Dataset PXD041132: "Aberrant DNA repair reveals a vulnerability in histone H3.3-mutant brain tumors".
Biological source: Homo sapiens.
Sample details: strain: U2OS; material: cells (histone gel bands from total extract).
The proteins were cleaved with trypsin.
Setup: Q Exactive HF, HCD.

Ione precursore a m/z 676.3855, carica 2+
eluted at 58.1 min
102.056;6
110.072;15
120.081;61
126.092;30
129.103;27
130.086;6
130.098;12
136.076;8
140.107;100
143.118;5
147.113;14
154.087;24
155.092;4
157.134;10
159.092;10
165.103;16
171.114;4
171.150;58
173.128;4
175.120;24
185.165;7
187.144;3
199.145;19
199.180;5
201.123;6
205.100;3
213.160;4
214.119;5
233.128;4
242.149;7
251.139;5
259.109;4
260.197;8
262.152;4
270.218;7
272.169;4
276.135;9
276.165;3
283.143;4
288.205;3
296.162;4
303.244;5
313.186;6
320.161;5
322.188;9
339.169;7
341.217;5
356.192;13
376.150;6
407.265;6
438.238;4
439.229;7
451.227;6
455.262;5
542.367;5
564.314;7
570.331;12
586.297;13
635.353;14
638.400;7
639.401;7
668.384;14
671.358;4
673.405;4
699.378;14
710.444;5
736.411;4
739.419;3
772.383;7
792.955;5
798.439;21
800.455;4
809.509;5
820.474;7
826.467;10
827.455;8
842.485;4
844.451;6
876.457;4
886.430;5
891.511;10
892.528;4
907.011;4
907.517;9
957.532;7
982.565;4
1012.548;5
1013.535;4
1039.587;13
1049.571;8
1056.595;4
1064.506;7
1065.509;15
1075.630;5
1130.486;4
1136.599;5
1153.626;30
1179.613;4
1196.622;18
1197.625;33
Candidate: VVNGK[Propionyl]VEYFLK
Probability correct: 90%
Not ruled out: nothing close
Modifications: propionylation on K5; Chemical formula: C65H102N14O17; Theoretical neutral mass: 1350.7547 Da; Error: +1.3 ppm; Bonds covered: 9 of 10; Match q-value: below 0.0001; Protein match: Chromobox protein homolog 3 (CBX3, Q13185); Location: 40-50; Protein's organism: Homo sapiens; Neutral mass: 1350.756 Da
What each peak is:
m/z 147.113: y1
m/z 260.197: y2
m/z 407.265: y3
m/z 570.331: y4
m/z 699.378: y5
m/z 798.439: y6
m/z 982.565: y7
m/z 1039.587: y8
m/z 1153.626: y9
m/z 199.145: b2
m/z 313.186: b3
m/z 129.103: y1-H2O
m/z 130.086: y1-NH3
m/z 1136.599: y9-NH3
m/z 296.162: b3-NH3
m/z 171.150: a2
m/z 341.217: internal-GK[Propionyl]V
m/z 356.192: internal-NGK[Propionyl]
m/z 455.262: internal-VNGK[Propionyl]
m/z 102.056: imm. E
m/z 120.081: imm. F
m/z 136.076: imm. Y